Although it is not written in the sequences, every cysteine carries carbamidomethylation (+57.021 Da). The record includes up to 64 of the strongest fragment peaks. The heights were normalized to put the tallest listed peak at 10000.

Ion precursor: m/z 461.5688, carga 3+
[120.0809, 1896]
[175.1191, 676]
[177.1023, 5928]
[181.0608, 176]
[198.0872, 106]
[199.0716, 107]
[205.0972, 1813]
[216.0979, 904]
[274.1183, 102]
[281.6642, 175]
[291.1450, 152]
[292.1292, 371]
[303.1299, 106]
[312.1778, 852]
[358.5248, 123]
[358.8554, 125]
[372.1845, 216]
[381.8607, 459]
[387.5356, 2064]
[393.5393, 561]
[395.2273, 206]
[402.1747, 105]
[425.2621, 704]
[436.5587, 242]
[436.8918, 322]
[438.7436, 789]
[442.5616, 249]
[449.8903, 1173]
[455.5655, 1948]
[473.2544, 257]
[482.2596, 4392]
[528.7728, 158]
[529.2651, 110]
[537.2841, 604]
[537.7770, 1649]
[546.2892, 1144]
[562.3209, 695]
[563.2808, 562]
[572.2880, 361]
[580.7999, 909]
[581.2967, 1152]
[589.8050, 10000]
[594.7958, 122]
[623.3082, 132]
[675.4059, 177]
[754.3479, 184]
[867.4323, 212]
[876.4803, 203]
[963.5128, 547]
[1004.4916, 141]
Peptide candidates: {"GFSQSSNLHIHR": "99%"}
Modified residues: none | Chemical formula: C59H91N21O18 | Calculated mass: 1381.6851 Da | Mass error: -0.4 ppm | Bonds covered: 11 of 11
Annotation: {"175.12": "y1", "312.18": "y2", "425.26": "y3", "562.32": "y4", "281.66": "y4++", "675.41": "y5", "395.23": "y6++", "876.48": "y7", "438.74": "y7++", "963.51": "y8", "482.26": "y8++", "546.29": "y9++", "589.81": "y10++", "393.54": "y10+++", "442.56": "y11+++", "205.10": "b2", "292.13": "b3", "473.25": "y8-H2O++", "537.28": "y9-H2O++", "537.78": "y9-NH3++", "580.80": "y10-H2O++", "581.30": "y10-NH3++", "274.12": "b3-H2O", "402.17": "b4-H2O", "177.10": "a2", "455.57": "parent-H2O+++", "198.09": "internal-SQ-H2O", "216.10": "internal-SQ", "303.13": "internal-SQS", "120.08": "F immonium"}

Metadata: Conditions of this sample: run type: standard. Precursor fragmentation: HCD. The peptides are synthetic standards.